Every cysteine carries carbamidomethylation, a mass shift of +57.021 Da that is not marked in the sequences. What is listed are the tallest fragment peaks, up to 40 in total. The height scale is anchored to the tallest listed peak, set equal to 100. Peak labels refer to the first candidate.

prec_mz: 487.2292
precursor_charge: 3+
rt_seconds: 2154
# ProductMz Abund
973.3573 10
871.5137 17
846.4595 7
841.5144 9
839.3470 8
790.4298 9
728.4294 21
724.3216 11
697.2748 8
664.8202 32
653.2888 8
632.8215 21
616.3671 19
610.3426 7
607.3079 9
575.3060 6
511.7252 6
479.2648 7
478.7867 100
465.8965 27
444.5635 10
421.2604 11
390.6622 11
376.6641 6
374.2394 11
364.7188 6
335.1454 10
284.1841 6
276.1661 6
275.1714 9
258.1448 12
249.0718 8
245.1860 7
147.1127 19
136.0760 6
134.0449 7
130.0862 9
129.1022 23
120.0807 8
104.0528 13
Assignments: 147.1127 = y1 +K, 275.1714 = y2 +Q, 374.2394 = y3 +V, 616.3671 = y5 +EL, 607.3079 = y9(2+), 664.8202 = y10(2+) +D, 697.2748 = b5, 973.3573 = b7 +M(ox)E, 129.1022 = y1-18, 130.0862 = y1-17, 258.1448 = y2-17, 575.3060 = y9-64(2+), 632.8215 = y10-64(2+), 465.8965 = prec-64(3+), 104.0528 = M immonium, 120.0807 = F immonium
Peptide matches: {"MDRM(ox)FM(ox)ELVQK": 0.98}
Chemical formula: C61H102N16O19S3 | Theoretical neutral mass: 1458.6669 Da | Error: -0.8 ppm | Explained intensity: 44% | Cleavages seen: 8 of 10 | Neutral mass: 1458.666 Da

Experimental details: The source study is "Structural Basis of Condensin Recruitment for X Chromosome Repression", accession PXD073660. Sample source (organism): Caenorhabditis elegans. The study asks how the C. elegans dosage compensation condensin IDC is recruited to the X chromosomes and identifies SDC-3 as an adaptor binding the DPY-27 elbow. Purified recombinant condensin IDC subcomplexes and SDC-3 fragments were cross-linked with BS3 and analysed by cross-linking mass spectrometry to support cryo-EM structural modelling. Sample details: treatment: BS3 cross-linking; dose: 0.5 mM BS3; extract: in-gel trypsin digest of cross-linked bands. Cleaved with trypsin. These spectra were measured on Orbitrap Ascend.